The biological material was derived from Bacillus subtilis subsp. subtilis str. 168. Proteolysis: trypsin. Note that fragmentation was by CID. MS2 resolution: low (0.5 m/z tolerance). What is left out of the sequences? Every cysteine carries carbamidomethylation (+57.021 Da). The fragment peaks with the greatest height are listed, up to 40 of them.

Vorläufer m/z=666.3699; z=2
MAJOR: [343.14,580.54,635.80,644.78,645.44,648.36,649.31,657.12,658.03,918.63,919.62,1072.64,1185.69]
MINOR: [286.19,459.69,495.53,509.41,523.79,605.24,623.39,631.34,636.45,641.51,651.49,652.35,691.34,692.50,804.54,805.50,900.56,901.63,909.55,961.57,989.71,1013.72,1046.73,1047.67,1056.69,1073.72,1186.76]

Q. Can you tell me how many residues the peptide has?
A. 11 amino acid residues.

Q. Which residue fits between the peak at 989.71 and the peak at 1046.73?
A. The interval measures 57.02 and matches glycine (G), residue mass 57.02.

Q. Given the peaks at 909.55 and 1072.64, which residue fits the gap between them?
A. Gap of 163.09 observed, consistent with residue mass 163.06 for tyrosine (Y).

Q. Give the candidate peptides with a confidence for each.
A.
1. [Carbamyl]-ELGAPERLYLK 0.90

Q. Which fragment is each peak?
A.
y5 692.50
y7 918.63
y8 989.71
y8^2+ 495.53
y9 1046.73
y9^2+ 523.79
y10^2+ 580.54
b2 286.19
b3 343.14
b8 909.55
b9 1072.64
b10 1185.69
y6-NH3 804.54
y7-H2O 900.56
p-H2O^2+ 657.12
y7 13C 919.62
y9 13C 1047.67
b9 13C 1073.72
b10 13C 1186.76

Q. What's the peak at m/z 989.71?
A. At m/z 989.71 the ion is y8, which denotes the last 8 residues (APERLYLK), charge 1+.

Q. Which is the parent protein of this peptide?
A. NH(3)-dependent NAD(+) synthetase (nadE, P08164), residues 196 to 206.